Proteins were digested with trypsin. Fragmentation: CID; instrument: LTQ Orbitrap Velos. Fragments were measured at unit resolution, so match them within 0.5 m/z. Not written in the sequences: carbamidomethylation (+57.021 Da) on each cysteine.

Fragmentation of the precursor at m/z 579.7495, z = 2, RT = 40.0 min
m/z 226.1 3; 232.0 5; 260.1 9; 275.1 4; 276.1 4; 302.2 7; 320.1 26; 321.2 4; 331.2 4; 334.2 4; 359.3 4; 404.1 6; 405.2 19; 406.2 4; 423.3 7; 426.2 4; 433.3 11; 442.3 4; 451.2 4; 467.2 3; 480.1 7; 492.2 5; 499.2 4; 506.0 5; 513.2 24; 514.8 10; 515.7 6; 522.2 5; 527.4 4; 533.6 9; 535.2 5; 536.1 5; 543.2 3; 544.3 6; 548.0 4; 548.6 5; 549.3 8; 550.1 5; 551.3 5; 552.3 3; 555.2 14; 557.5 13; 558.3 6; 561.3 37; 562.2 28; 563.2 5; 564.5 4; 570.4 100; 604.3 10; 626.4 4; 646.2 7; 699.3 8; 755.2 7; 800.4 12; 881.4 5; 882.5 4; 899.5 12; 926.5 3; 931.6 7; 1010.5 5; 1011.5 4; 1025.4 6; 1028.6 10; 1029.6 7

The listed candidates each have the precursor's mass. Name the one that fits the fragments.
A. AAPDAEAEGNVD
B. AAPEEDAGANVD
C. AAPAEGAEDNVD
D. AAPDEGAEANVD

Best fit: A
Counting the matched b and y ions gives 9 for A, 2 for B, 2 for C and 2 for D.

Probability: 99%
What each peak is: 404.1 -> y4, 426.2 -> b5, 555.2 -> b6, 570.4 -> parent-H2O++, 604.3 -> y6, 626.4 -> b7, 755.2 -> b8, 926.5 -> b10, 1025.4 -> b11